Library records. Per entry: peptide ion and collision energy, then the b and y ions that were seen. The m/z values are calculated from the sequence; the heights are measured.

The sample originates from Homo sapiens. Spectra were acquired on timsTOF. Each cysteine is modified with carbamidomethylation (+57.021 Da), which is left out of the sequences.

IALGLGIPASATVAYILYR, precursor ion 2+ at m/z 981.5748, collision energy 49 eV
(355.234,627) = b4
(525.340,556) = b6
(638.424,1000) = b7
(727.414,905) = y5
(798.451,397) = y6
(897.519,389) = y7
(998.567,341) = y8
(1156.636,317) = y10
(1324.726,698) = y12

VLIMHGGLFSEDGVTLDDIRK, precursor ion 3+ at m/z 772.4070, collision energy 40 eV
(213.160,453) = b2
(326.244,422) = b3
(380.222,714) = y6²⁺
(416.298,851) = y3
(430.745,919) = y7²⁺
(457.284,248) = b4
(508.790,559) = y9²⁺
(531.325,727) = y4
(566.304,813) = y10²⁺
(592.810,590) = b11²⁺
(594.343,373) = b5
(630.825,565) = y11²⁺
(646.352,665) = y5
(650.324,416) = b12²⁺
(651.365,447) = b6
(674.341,466) = y12²⁺
(678.834,497) = b13²⁺
(708.386,776) = b7
(728.369,571) = b14²⁺
(759.436,900) = y6
(778.893,1000) = b15²⁺
(821.470,397) = b8
(860.484,708) = y7
(861.439,534) = y16²⁺
(929.968,366) = y17²⁺
(950.461,435) = b18²⁺
(959.552,174) = y8
(968.539,360) = b9
(995.489,609) = y18²⁺
(1016.573,193) = y9
(1055.571,428) = b10
(1131.600,422) = y10
(1184.613,397) = b11
(1260.643,248) = y11
(1299.640,180) = b12
(1356.662,130) = b13
(1455.730,298) = b14

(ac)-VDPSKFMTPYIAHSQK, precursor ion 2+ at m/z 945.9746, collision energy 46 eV
(275.171,937) = y2
(499.262,595) = y4
(569.293,351) = b5
(570.299,514) = y5
(716.361,113) = b6
(847.402,644) = b7
(943.500,933) = y8
(948.450,248) = b8
(1044.547,1000) = y9
(1045.502,374) = b9
(1392.687,432) = b12
(1616.778,158) = b14

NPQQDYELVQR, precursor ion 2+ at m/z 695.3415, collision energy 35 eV
(340.162,388) = b3
(468.220,85) = b4
(515.330,597) = y4
(583.247,101) = b5
(644.373,450) = y5
(807.436,1000) = y6
(922.463,70) = y7
(1050.521,271) = y8
(1178.580,457) = y9
(1215.564,318) = b10

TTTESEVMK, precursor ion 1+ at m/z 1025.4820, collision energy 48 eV
(377.222,1000) = y3
(506.264,826) = y4
(593.296,461) = y5
(649.268,705) = b6
(722.339,287) = y6
(748.336,478) = b7
(823.387,261) = y7
(879.376,383) = b8

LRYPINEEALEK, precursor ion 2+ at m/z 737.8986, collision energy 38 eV
(276.155,343) = y2
(389.239,634) = y3
(433.256,396) = b3
(460.277,851) = y4
(589.319,104) = y5
(718.362,299) = y6
(757.436,366) = b6
(832.405,612) = y7
(886.478,649) = b7
(1015.521,1000) = b8
(1042.542,75) = y9
(1086.558,82) = b9
(1199.642,448) = b10
(1205.605,724) = y10
(1328.684,410) = b11

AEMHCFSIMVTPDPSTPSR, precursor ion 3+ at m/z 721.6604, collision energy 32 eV
(428.712,1000) = y8²⁺
(460.251,911) = y4
(479.235,832) = y9²⁺
(547.283,812) = y5
(554.225,772) = b9²⁺
(594.290,475) = y11²⁺
(629.217,475) = b5
(644.336,505) = y6
(654.283,861) = b11²⁺
(759.363,208) = y7
(856.416,762) = y8
(863.317,584) = b7
(957.464,495) = y9
(976.402,495) = b8
(1107.442,475) = b9
(1206.510,505) = b10

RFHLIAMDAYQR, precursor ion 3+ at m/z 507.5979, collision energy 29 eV
(277.664,944) = b4²⁺
(369.724,889) = b6²⁺
(441.236,898) = b3
(537.278,907) = y4
(554.320,667) = b4
(652.305,676) = y5
(667.404,120) = b5
(738.441,1000) = b6
(783.345,741) = y6
(854.383,621) = y7
(869.481,352) = b7
(967.467,1000) = y8
(1080.551,185) = y9

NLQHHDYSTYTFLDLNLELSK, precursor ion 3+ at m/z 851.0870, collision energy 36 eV
(476.271,271) = y4
(498.220,612) = b8²⁺
(548.744,600) = b9²⁺
(589.356,147) = y5
(630.276,759) = b10²⁺
(680.799,670) = b11²⁺
(703.398,177) = y6
(728.390,394) = y12²⁺
(745.338,482) = b6
(754.334,523) = b12²⁺
(816.483,188) = y7
(868.389,371) = b14²⁺
(908.401,147) = b7
(924.931,1000) = b15²⁺
(931.509,594) = y8
(995.433,224) = b8
(1044.594,135) = y9
(1096.481,359) = b9
(1191.662,382) = y10
(1292.710,282) = y11
(1507.660,323) = b12

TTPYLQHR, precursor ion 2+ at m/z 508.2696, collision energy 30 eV
(175.119,263) = y1
(440.236,285) = y3
(553.320,1000) = y4
(716.384,202) = y5
(813.437,644) = y6
(914.484,144) = y7

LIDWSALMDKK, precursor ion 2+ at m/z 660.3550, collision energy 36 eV
(275.208,380) = y2
(342.202,600) = b3
(390.235,500) = y3
(521.275,473) = y4
(615.314,307) = b5
(634.359,373) = y5
(686.351,233) = b6
(705.396,153) = y6
(792.428,1000) = y7
(978.508,147) = y8
(1093.535,693) = y9
(1206.619,260) = y10

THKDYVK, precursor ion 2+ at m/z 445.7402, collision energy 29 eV
(239.114,919) = b2
(367.209,1000) = b3
(409.245,727) = y3
(482.236,646) = b4
(645.299,717) = b5
(652.366,707) = y5

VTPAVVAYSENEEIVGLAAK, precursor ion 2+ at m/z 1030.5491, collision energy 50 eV
(289.187,552) = y3
(369.213,400) = b4
(402.271,1000) = y4
(459.293,938) = y5
(468.282,759) = b5
(558.361,931) = y6
(567.350,841) = b6
(638.387,407) = b7
(671.445,510) = y7
(800.488,214) = y8
(801.451,545) = b8
(888.483,448) = b9
(929.530,565) = y9
(1017.525,131) = b10
(1043.573,69) = y10
(1172.616,338) = y11
(1259.648,545) = y12
(1422.711,338) = y13
(1493.748,372) = y14
(1592.817,193) = y15